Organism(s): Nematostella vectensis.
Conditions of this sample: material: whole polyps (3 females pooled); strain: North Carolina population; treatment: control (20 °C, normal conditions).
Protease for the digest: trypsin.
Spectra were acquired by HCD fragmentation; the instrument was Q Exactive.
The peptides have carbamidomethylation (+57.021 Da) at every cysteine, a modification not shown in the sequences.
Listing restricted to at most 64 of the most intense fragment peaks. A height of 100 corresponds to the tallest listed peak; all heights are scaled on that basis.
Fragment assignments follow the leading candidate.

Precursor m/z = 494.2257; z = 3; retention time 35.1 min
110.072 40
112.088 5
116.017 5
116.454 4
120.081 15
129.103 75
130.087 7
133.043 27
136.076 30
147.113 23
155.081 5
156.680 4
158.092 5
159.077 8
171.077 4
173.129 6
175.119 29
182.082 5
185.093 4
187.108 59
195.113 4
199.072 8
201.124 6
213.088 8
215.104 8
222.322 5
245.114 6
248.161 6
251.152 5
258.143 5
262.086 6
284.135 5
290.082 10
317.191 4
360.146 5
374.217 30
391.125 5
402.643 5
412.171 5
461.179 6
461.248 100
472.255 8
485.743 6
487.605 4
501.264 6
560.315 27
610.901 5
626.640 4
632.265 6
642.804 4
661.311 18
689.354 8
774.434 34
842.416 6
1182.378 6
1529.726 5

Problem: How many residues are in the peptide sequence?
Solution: 13 residues long.

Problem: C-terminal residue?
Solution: Arginine (R).

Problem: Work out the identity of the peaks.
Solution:
461.248 → y5
374.217 → y4
175.119 → y1
133.043 → a1
560.315 → y6
290.082 → b2
689.354 → y7
262.086 → a2
632.265 → b5
461.179 → b7++
158.092 → y1-NH3
112.088 → R-NH3 immonium
317.191 → y3

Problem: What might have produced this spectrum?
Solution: CEDKVCEVSGAAR
Estimated confidence: 0.99

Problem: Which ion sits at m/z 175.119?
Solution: m/z 175.119 is due to y1, that is, the last residue (R), charge 1+.